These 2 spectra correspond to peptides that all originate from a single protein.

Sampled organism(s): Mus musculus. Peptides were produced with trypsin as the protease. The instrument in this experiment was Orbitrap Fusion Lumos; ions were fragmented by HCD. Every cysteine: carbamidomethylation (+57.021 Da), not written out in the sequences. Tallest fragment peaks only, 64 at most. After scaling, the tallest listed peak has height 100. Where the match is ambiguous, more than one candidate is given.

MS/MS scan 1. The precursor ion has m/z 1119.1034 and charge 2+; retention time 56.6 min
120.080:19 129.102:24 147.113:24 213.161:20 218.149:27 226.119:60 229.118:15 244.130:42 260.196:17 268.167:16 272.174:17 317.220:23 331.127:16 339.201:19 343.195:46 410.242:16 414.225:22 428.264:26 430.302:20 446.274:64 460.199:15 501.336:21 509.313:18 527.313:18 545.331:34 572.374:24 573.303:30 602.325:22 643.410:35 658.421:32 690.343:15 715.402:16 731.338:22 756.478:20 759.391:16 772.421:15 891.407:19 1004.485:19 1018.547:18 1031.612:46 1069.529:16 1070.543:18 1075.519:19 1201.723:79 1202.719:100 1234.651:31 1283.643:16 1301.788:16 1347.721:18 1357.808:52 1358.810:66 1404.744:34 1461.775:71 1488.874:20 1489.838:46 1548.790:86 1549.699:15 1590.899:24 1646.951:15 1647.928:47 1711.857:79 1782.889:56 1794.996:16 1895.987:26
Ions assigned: 120.08 [imm. F] | 129.10 [y1-H2O] | 147.11 [y1] | 218.15 [y2] | 229.12 [b2] | 317.22 [y3] | 430.30 [y4] | 501.34 [y5] | 572.37 [y6] | 643.41 [y7] | 731.34 [b8-H2O] | 1031.61 [y11] | 1201.72 [y13] | 1202.72 [y13 iso1] | 1357.81 [y15] | 1358.81 [y15 iso1] | 1488.87 [y16] | 1646.95 [y18]
Best match: LDAGSFGTMGVGLGFAIAAALVAK
Posterior probability: 99%

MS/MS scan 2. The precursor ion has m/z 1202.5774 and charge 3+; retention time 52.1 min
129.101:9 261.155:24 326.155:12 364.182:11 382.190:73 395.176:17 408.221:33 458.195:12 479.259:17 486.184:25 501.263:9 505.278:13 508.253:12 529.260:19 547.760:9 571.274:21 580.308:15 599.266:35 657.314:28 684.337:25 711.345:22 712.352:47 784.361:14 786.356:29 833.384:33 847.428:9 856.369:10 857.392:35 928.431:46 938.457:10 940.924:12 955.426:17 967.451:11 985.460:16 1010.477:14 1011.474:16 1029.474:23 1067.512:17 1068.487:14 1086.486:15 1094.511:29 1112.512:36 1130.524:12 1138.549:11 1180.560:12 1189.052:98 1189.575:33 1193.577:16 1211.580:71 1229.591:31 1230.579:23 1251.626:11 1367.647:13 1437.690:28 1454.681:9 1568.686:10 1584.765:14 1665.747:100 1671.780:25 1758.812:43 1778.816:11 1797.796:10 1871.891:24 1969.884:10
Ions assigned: 129.10 [y1-H2O] | 261.16 [y3] | 364.18 [b3-H2O] | 382.19 [b3] | 408.22 [y4] | 479.26 [y5] | 486.18 [int. PPMC] | 501.26 [a4] | 529.26 [b4] | 580.31 [y6] | 599.27 [int. PPMCL] | 657.31 [b5] | 711.35 [y7] | 712.35 [b13++] | 786.36 [b6] | 833.38 [y15++] | 857.39 [b7] | 928.43 [b8] | 1011.47 [b9-H2O] | 1029.47 [b9] | 1067.51 [y10] | 1112.51 [b10-H2O] | 1130.52 [b10] | 1189.05 [y21++] | 1211.58 [b11-H2O] | 1229.59 [b11] | 1230.58 [y11] | 1367.65 [y12] | 1454.68 [y13] | 1665.75 [y15]
Best match: MLHFQEAATTVPPMCLLPNSHYEQVMTAFGGK
Posterior probability: 99%

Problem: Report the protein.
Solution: 2-hydroxyacyl-CoA lyase 1 (Hacl1, Q9QXE0).

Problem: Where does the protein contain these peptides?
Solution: LDAGSFGTMGVGLGFAIAAALVAK (421-444), MLHFQEAATTVPPMCLLPNSHYEQVMTAFGGK (500-531).

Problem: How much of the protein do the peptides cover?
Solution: The sequence coverage is 56 of 581 residues, equal to 10%.